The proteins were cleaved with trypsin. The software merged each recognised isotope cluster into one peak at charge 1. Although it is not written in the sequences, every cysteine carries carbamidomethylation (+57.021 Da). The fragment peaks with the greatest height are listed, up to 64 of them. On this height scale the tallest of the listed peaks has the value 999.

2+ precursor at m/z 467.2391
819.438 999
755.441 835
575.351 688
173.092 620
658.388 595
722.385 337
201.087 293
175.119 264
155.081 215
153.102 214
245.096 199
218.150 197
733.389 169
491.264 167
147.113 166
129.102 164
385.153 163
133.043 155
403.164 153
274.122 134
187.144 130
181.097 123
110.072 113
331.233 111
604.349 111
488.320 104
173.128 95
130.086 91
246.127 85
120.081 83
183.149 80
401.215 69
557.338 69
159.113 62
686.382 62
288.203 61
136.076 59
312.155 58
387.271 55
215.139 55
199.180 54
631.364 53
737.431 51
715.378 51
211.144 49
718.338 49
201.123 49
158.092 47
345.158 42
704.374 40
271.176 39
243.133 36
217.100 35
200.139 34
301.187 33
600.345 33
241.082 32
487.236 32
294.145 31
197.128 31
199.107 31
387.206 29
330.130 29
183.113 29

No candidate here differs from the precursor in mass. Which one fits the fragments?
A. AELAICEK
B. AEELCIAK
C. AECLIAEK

The answer is AEELCIAK, option B. Looking at matched b and y ions, we get 3 for A, 8 for B and 3 for C.

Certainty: firm, 99%
Annotated peaks:
129.102	y1-H2O+
130.086	y1-NH3+
133.043	immonium C(cam)
147.113	y1+
173.092	a2+
200.139	y2-H2O+
201.087	b2+
201.123	y2-NH3+
218.150	y2+
330.130	b3+
331.233	y3+
345.158	int(CIA)
385.153	int(ELC-H2O)
387.206	int(LCI)
403.164	int(ELC)
491.264	y4+
604.349	y5+
715.378	y6-H2O+
733.389	y6+